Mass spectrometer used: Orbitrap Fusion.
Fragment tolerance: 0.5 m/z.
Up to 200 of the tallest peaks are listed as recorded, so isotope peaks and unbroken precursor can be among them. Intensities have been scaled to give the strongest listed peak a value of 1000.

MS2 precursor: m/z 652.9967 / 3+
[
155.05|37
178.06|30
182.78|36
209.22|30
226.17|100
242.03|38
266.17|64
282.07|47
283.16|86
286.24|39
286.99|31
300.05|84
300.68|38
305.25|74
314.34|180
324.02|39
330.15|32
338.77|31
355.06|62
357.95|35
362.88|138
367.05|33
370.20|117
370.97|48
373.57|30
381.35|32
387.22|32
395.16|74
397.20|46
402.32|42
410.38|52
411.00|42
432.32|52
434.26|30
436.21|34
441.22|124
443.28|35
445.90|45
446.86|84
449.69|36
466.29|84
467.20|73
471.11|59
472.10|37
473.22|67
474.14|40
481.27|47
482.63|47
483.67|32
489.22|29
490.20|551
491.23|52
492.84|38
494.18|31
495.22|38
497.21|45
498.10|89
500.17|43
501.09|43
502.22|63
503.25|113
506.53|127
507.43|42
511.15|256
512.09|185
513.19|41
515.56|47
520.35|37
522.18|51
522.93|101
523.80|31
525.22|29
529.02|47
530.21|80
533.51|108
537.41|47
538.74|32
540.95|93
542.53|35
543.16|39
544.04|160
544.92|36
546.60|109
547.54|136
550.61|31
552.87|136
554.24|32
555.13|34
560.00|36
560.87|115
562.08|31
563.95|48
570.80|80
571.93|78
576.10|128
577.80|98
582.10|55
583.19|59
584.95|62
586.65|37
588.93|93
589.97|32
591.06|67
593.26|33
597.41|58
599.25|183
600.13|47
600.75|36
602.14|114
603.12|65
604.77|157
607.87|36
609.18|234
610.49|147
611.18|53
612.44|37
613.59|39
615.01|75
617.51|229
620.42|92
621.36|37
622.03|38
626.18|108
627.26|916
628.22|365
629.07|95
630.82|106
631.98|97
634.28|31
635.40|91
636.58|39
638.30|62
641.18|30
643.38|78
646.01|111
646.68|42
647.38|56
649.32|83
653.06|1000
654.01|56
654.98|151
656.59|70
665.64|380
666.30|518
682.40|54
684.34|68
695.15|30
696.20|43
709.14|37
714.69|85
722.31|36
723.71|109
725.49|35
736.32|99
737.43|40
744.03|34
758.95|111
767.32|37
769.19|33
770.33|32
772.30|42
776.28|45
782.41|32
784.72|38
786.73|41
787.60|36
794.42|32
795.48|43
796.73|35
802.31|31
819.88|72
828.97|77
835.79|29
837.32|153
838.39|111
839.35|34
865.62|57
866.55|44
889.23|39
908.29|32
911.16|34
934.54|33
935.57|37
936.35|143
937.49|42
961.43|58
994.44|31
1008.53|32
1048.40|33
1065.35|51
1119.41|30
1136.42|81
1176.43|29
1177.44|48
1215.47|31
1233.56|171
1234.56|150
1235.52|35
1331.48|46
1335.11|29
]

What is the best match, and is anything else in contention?
HR(+10)ADHPPAEVTSHAASGAK(+8) (near certain)

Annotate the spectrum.
155.05 = y1, 226.17 = y2, 283.16 = y3, 314.34 = b5^2, 362.88 = b6^2, 370.20 = y4, 441.22 = y5, 446.86 = b8^2, 490.20 = b4, 491.23 = b4 isotope, 511.15 = b9^2, 533.51 = y11^2, 560.87 = b10^2, 599.25 = a5, 609.18 = b5-18, 617.51 = y13^2, 627.26 = b5, 628.22 = b5 isotope, 649.32 = y7, 666.30 = y14^2, 736.32 = y8, 737.43 = y8 isotope, 758.95 = b14^2, 828.97 = b16-18^2, 837.32 = y9, 936.35 = y10, 937.49 = y10 isotope, 1136.42 = y12, 1233.56 = y13, 1234.56 = y13 isotope

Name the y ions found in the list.
y1, y2, y3, y4, y5, y7, y8, y9, y10, y11, y12, y13 and y14.

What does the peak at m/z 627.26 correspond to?
The ion at m/z 627.26 is b5, corresponding to the first 5 residues (HRADH), charge 1+.

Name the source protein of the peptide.
LIM domain and actin-binding protein 1 (LIMA1, Q9UHB6), residues 99 to 117.